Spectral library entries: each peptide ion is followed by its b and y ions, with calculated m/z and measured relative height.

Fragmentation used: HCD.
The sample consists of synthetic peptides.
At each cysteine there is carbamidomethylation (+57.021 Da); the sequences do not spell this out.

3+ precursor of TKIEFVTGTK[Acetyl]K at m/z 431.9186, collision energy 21
230.150 = 40 (b2)
238.147 = 20 (y4 2+)
288.671 = 330 (y5 2+)
310.176 = 40 (b5 2+)
317.218 = 40 (y2)
338.205 = 30 (y6 2+)
343.234 = 10 (b3)
359.710 = 60 (b6 2+)
410.234 = 90 (b7 2+)
418.266 = 80 (y3)
472.277 = 50 (b4)
475.287 = 470 (y4)
489.269 = 20 (b9 2+)
576.335 = 999 (y5)
619.345 = 579 (b5)
675.404 = 30 (y6)
718.413 = 230 (b6)
819.461 = 20 (b7)

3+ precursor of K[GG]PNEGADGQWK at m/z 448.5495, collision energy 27
147.113 = 140 (y1)
259.640 = 20 (y4 2+)
292.145 = 90 (b4 2+)
317.153 = 70 (y5 2+)
320.656 = 130 (b5 2+)
333.192 = 200 (y2)
340.198 = 160 (b2)
352.672 = 40 (y6 2+)
356.175 = 40 (b6 2+)
413.688 = 30 (b7 2+)
454.241 = 180 (b3)
461.251 = 40 (y3)
518.272 = 470 (y4)
551.252 = 100 (y10 2+)
583.283 = 190 (b4)
633.299 = 999 (y5)
640.305 = 539 (b5)
704.336 = 290 (y6)
711.342 = 140 (b6)
761.358 = 200 (y7)
1011.449 = 30 (b9)

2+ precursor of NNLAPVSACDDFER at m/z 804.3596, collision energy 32
175.119 = 70 (y1)
229.093 = 829 (b2)
342.177 = 709 (b3)
413.214 = 100 (b4)
451.230 = 120 (y3)
566.257 = 100 (y4)
598.256 = 70 (y10 2+)
633.775 = 10 (y11 2+)
681.284 = 20 (y5)
767.405 = 30 (b8)
841.315 = 40 (y6)
912.352 = 50 (y7)
999.384 = 180 (y8)
1098.452 = 40 (y9)
1195.505 = 999 (y10)
1266.542 = 210 (y11)
1379.626 = 30 (y12)

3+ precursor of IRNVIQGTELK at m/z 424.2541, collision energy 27
147.113 = 60 (y1)
242.156 = 90 (b4 2+)
260.197 = 120 (y2)
270.192 = 10 (b2)
298.698 = 10 (b5 2+)
338.187 = 20 (y6 2+)
384.235 = 170 (b3)
389.239 = 20 (y3)
483.304 = 999 (b4)
490.287 = 40 (y4)
547.309 = 350 (y5)
579.336 = 10 (y10 2+)
596.388 = 280 (b5)
675.367 = 380 (y6)
724.446 = 10 (b6)
788.451 = 20 (y7)

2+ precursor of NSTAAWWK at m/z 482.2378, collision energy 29
147.113 = 240 (y1)
202.082 = 380 (b2)
303.130 = 20 (b3)
331.176 = 40 (y5 2+)
333.192 = 629 (y2)
381.700 = 10 (y6 2+)
519.271 = 390 (y3)
590.309 = 539 (y4)
661.346 = 999 (y5)
762.393 = 709 (y6)
849.425 = 250 (y7)

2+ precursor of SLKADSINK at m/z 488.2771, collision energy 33
147.113 = 500 (y1)
201.123 = 190 (b2)
258.145 = 10 (b5 2+)
261.156 = 450 (y2)
329.218 = 40 (b3)
374.240 = 50 (y3)
388.219 = 649 (y7 2+)
400.255 = 130 (b4)
444.761 = 100 (y8 2+)
461.272 = 270 (y4)
576.299 = 250 (y5)
602.314 = 160 (b6)
647.336 = 999 (y6)
715.398 = 80 (b7)
775.431 = 719 (y7)
829.441 = 40 (b8)

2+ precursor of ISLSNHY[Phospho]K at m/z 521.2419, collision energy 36
147.113 = 210 (y1)
201.123 = 539 (b2)
321.126 = 120 (y4 2+)
364.642 = 340 (y5 2+)
390.142 = 599 (y2)
421.184 = 330 (y6 2+)
464.700 = 679 (y7 2+)
527.201 = 539 (y3)
641.244 = 320 (y4)
728.276 = 999 (y5)
841.360 = 470 (y6)
928.392 = 899 (y7)